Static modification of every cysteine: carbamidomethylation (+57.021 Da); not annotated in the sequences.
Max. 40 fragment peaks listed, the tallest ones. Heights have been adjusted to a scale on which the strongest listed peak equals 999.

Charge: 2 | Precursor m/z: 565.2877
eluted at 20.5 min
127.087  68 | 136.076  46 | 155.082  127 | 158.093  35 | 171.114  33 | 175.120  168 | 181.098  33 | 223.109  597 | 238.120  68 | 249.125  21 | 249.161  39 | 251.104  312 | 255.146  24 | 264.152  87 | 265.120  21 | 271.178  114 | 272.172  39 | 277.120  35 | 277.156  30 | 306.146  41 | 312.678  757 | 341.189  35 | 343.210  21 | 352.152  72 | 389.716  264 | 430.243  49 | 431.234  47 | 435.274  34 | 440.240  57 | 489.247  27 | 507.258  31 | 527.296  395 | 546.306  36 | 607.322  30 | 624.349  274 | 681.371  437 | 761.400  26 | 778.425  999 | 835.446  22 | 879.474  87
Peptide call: SYTPGPPSAPR
P(correct): 0.99
Molecular formula: C50H76N14O16 | Theoretical neutral mass: 1128.5564 Da | Matched intensity: 91% | Protein match: Titin (TTN, Q8WZ42) | Location: 30266-30276 | Protein's organism: Homo sapiens | Precursor neutral mass: 1128.561 Da | Stretches of unproven order: S1-Y2
Annotated peaks:
- 127.087: int(PG-CO)
- 136.076: Imm-Y
- 155.082: int(PG)
- 158.093: y1-NH3
- 175.120: y1
- 223.109: a2
- 251.104: b2
- 255.146: y2-NH3
- 264.152: y5++
- 265.120: int(YT)
- 272.172: y2
- 312.678: y6++
- 341.189: y7++
- 343.210: y3
- 352.152: b3
- 389.716: y8++
- 430.243: y4
- 431.234: y9-H2O++
- 440.240: y9++
- 507.258: int(PGPPSA)
- 527.296: y5
- 607.322: y6-NH3
- 624.349: y6
- 681.371: y7
- 761.400: y8-NH3
- 778.425: y8
- 879.474: y9

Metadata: Species of origin: Homo sapiens. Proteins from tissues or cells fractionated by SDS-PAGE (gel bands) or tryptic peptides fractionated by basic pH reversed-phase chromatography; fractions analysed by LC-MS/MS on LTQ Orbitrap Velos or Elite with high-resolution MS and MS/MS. Fragmentation by HCD.